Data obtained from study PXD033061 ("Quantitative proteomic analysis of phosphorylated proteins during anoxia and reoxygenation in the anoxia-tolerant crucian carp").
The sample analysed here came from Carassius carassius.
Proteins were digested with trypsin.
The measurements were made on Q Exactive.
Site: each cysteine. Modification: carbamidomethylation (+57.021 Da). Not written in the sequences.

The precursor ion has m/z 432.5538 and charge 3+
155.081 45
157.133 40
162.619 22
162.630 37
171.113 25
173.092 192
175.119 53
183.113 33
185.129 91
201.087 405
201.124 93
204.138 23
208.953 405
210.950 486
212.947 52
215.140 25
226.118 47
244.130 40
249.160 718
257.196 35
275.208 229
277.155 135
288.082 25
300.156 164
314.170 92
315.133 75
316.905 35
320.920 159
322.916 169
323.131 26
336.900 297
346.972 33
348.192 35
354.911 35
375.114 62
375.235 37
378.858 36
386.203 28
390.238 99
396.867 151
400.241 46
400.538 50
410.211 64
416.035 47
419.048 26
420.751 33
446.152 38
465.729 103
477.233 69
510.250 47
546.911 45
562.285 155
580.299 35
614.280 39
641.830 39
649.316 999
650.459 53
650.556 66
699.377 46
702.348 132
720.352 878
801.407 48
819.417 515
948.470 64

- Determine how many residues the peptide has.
  Length: 12 residues.

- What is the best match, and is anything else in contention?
  YLAEVASGDDKK
ID confidence: 99%

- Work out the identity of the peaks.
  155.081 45 ?
157.133 40 int(LA-CO)
162.619 22 ?
162.630 37 ?
171.113 25 int(VA)
173.092 192 int(AE-CO)
175.119 53 ?
183.113 33 ?
185.129 91 int(LA)
201.087 405 int(AE)
201.124 93 ?
204.138 23 ?
208.953 405 ?
210.950 486 ?
212.947 52 ?
215.140 25 ?
226.118 47 ?
244.130 40 y4-H2O++
249.160 718 a2
257.196 35 y2-H2O
275.208 229 y2
277.155 135 b2
288.082 25 int(GDD)
300.156 164 int(AEV)
314.170 92 int(LAE)
315.133 75 ?
316.905 35 ?
320.920 159 ?
322.916 169 ?
323.131 26 ?
336.900 297 ?
346.972 33 ?
348.192 35 b3
354.911 35 ?
375.114 62 int(SGDD)
375.235 37 ?
378.858 36 ?
386.203 28 ?
390.238 99 y3
396.867 151 ?
400.241 46 ?
400.538 50 ?
410.211 64 y8++
416.035 47 ?
419.048 26 ?
420.751 33 ?
446.152 38 ?
465.729 103 y9-H2O++
477.233 69 b4
510.250 47 y10++
546.911 45 ?
562.285 155 y5
580.299 35 ?
614.280 39 ?
641.830 39 ?
649.316 999 y6
650.459 53 ?
650.556 66 ?
699.377 46 ?
702.348 132 y7-H2O
720.352 878 y7
801.407 48 y8-H2O
819.417 515 y8
948.470 64 y9

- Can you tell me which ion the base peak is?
  At m/z 649.316 the ion is y6, which denotes the last 6 residues (SGDDKK), charge 1+.

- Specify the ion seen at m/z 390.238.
  Ion: y3. m/z: 390.238. Corresponds to the last 3 residues (DKK), charge 1+.

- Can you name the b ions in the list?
  b2, b3 and b4.